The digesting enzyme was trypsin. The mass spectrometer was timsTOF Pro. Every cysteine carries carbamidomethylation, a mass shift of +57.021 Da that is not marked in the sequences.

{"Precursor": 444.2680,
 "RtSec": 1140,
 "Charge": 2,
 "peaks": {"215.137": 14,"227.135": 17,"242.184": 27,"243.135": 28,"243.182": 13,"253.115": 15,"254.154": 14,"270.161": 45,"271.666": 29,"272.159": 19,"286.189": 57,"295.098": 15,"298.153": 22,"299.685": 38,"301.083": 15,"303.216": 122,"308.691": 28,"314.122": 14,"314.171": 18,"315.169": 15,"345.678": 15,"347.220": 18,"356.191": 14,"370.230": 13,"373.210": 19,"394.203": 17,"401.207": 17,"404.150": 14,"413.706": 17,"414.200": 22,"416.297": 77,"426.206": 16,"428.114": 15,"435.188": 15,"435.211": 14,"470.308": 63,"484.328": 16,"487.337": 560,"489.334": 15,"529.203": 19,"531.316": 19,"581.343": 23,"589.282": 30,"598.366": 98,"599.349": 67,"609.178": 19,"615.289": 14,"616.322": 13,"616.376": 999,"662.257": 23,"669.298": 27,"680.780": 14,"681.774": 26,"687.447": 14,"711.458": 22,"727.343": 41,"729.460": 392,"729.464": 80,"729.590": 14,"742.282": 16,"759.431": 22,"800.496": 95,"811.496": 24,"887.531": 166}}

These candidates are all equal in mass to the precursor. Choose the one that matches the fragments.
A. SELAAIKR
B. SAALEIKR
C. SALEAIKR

Final answer: C, SALEAIKR.

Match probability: 0.99
Explained peaks:
* 215.14 = int(LE-CO)
* 242.18 = int(IK)
* 243.14 = int(LE)
* 254.15 = b3-H2O
* 272.16 = b3
* 286.19 = y2-NH3
* 299.69 = y5-H2O++
* 303.22 = y2
* 308.69 = y5++
* 314.17 = int(ALE)
* 373.21 = a4
* 401.21 = b4
* 416.30 = y3
* 470.31 = y4-NH3
* 487.34 = y4
* 598.37 = y5-H2O
* 599.35 = y5-NH3
* 616.38 = y5
* 711.46 = y6-H2O
* 729.46 = y6
* 800.50 = y7
* 887.53 = prec